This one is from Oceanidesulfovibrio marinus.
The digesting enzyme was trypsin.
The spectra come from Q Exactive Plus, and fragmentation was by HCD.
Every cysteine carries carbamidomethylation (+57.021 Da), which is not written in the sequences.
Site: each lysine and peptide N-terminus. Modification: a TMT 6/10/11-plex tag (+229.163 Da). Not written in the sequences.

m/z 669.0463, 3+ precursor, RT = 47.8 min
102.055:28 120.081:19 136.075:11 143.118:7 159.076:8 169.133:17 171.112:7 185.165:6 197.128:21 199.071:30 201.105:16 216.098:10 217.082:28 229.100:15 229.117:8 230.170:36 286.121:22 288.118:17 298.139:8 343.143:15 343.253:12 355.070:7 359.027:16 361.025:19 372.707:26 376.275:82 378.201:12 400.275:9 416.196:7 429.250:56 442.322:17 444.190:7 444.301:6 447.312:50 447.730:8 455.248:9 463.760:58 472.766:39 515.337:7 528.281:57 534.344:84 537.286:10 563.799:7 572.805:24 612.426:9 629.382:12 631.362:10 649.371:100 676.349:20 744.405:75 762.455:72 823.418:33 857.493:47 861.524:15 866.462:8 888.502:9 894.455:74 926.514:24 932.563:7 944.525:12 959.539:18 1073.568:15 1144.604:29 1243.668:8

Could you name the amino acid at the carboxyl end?
K = lysine.

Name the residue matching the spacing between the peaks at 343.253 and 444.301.
The residue matching the gap of 101.048 is threonine (T), residue mass 101.048.

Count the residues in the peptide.
A total of 15 residues.

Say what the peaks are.
376.275 y1 | 447.312 y2 | 534.344 y3 | 649.371 y4 | 762.455 y5 | 861.524 y6 | 932.563 y7 | 631.362 y10^2 | 343.253 b1 | 444.301 b2 | 515.337 b3 | 629.382 b4 | 744.405 b5 | 857.493 b6 | 944.525 b7 | 1073.568 b8 | 1144.604 b9 | 1243.668 b10 | 926.514 b7-H2O | 143.118 AV-CO internal | 159.076 SA internal | 171.112 AV internal | 199.071 SE-H2O internal | 217.082 SE internal | 229.117 DL internal | 288.118 SEA internal | 102.055 Imm-E | 230.170 tag ion

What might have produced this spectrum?
ITANDLSEAVLDSAK (confidence 0.99)

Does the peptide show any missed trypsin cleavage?
Zero missed sites.